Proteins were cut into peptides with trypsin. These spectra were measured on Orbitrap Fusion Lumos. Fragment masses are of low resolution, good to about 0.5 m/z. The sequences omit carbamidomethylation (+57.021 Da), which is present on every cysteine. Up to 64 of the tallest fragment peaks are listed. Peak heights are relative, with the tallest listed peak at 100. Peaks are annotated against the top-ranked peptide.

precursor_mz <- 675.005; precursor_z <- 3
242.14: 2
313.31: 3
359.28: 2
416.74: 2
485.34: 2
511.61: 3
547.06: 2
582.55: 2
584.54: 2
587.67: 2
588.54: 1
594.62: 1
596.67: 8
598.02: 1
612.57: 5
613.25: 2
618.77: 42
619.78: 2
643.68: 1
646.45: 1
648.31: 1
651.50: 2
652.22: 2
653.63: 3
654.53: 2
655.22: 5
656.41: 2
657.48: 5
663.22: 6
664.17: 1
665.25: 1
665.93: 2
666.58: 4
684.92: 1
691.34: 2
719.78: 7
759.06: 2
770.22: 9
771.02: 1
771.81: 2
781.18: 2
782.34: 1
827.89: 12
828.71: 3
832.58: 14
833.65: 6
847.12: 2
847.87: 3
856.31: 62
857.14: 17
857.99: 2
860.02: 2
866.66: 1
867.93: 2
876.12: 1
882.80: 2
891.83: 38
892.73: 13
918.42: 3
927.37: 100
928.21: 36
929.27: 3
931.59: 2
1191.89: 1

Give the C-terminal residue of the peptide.
R, that is, arginine.

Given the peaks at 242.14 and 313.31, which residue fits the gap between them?
Gap of 71.17 observed, consistent with residue mass 71.04 for alanine (A).

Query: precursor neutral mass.
2021.993 Da [(m/z − 1.00728) × 3].

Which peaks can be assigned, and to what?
[(832.58, "y(7)"), (416.74, "y(7)²⁺"), (931.59, "y(8)"), (584.54, "y(10)²⁺"), (719.78, "y(13)²⁺"), (770.22, "y(14)²⁺"), (827.89, "y(15)²⁺"), (891.83, "y(17)²⁺"), (927.37, "y(18)²⁺"), (618.77, "y(18)³⁺"), (242.14, "b(3)"), (313.31, "b(4)"), (547.06, "b(12)²⁺"), (596.67, "b(13)²⁺"), (856.31, "y(16)²⁺ or b(10)"), (833.65, "y(7) isotope")]

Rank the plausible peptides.
AVAAGDTGNVHVVPSSEAWR, confident